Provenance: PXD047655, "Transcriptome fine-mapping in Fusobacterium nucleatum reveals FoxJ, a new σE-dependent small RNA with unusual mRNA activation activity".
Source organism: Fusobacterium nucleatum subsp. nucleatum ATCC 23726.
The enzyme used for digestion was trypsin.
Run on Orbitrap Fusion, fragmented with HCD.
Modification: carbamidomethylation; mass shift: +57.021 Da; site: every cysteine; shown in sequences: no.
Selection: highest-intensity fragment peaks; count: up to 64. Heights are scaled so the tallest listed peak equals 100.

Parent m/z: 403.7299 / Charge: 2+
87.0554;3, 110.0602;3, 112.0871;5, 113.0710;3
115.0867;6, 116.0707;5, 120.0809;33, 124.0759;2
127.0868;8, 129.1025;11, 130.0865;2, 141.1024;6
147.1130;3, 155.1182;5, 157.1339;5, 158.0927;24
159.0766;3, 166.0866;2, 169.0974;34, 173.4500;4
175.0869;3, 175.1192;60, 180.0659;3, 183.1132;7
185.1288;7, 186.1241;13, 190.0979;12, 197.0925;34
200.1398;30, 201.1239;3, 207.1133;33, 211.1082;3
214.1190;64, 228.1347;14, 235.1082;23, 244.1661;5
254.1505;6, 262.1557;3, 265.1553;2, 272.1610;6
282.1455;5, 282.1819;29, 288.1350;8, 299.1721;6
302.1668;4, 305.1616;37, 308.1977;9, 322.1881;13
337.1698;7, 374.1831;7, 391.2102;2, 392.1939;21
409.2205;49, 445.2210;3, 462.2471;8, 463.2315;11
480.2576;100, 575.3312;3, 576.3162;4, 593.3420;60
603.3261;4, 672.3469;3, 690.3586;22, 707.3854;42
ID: VNIASFR
Estimated probability: 0.99
Mods: none; Formula: C36H59N11O10; Calculated mass: 805.4446 Da; Cleavages seen: 6 of 6; Protein match: Small ribosomal subunit protein uS4 (rpsD, Q8RE43); Location: 122-128
Assigned peaks:
y1	175.1192
y2	322.1881
y3	409.2205
y4	480.2576
y5	593.3420
y6	707.3854
b2	214.1190
y1-NH3	158.0927
y2-NH3	305.1616
y3-H2O	391.2102
y3-NH3	392.1939
y4-H2O	462.2471
y4-NH3	463.2315
y5-H2O	575.3312
y5-NH3	576.3162
y6-NH3	690.3586
b2-NH3	197.0925
a2	186.1241
IA-CO internal	157.1339
AS internal	159.0766
IA internal	185.1288
NI-CO internal	200.1398
SF-CO internal	207.1133
NI internal	228.1347
SF internal	235.1082
IAS-H2O internal	254.1505
IAS internal	272.1610
NIA internal	299.1721
imm. N	87.0554
imm. R-NH3	112.0871
imm. F	120.0809